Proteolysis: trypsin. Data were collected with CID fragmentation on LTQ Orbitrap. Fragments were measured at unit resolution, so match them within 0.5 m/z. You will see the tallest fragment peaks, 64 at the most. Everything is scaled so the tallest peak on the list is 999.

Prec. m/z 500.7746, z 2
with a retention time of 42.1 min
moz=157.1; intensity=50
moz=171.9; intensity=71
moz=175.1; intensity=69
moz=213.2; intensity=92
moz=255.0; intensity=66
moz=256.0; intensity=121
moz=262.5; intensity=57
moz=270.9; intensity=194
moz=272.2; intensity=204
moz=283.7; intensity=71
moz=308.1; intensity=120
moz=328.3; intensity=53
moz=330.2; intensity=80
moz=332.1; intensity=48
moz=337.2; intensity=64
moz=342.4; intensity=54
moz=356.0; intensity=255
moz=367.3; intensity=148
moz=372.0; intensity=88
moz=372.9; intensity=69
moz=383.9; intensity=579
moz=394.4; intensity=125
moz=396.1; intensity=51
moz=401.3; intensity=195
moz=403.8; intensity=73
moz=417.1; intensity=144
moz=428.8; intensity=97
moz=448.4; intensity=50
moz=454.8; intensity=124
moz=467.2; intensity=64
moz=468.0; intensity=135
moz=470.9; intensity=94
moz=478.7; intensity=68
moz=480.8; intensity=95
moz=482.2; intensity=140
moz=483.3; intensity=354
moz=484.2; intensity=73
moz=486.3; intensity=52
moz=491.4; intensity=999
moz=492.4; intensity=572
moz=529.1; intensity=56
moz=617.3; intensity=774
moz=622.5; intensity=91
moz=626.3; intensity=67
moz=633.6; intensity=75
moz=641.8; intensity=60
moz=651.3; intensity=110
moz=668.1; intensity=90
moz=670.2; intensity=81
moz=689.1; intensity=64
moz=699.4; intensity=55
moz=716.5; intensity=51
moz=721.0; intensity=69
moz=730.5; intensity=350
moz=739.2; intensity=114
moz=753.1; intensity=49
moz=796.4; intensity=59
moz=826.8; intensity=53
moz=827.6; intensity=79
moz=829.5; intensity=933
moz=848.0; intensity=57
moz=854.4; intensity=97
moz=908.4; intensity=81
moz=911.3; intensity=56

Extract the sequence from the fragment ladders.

The precursor appears at m/z 500.7746 with charge 2+; its neutral mass is 999.535 Da.

With water plus a proton (19.018) as the starting point, the y ladder from the C-terminus reads:
y(n) 617.3: +598.3 = an unresolved gap
y(n) 730.5: +113.2 = L/I
y(n) 829.5: +99.0 = V
What is left from the last y ion to MH+: 171.0 = tentatively G + N, order unknown

b ions read from the N-terminal end; the starting point is a proton (1.007):
b(n) 171.9: +170.9 = tentatively G + N, order unknown
b(n) 270.9: +99.0 = V
b(n) 383.9: +113.0 = L/I
b(n) 626.3: +242.4 = tentatively E + L/I, or K/Q + N, order unknown
b(n) 739.2: +112.9 = L/I
b(n) 854.4: +115.2 = D
What remains between the final b ion and the whole peptide (MH+, less water)? 128.1 = K/Q

These steps get as far as [gap 170.9]VL[gap 242.4]LD(K/Q), leaving the gaps open. Mass does not tell L from I, so L stands for either.

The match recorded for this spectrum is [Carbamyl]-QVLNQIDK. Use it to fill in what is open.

170.9 = [Carbamyl]-Q (calculated 171.064)
242.4 = NQ (calculated 242.102)
Total: 999.535 Da calculated, 999.535 Da from the precursor.

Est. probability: 0.90
Identified fragments: parent-H2O++ (491.4), y7 (829.5), y5 (617.3), b3 (383.9), y6 (730.5), b2 (270.9), b3-NH3 (367.3), b6 (739.2), b7 (854.4), b1 (171.9), b5 (626.3)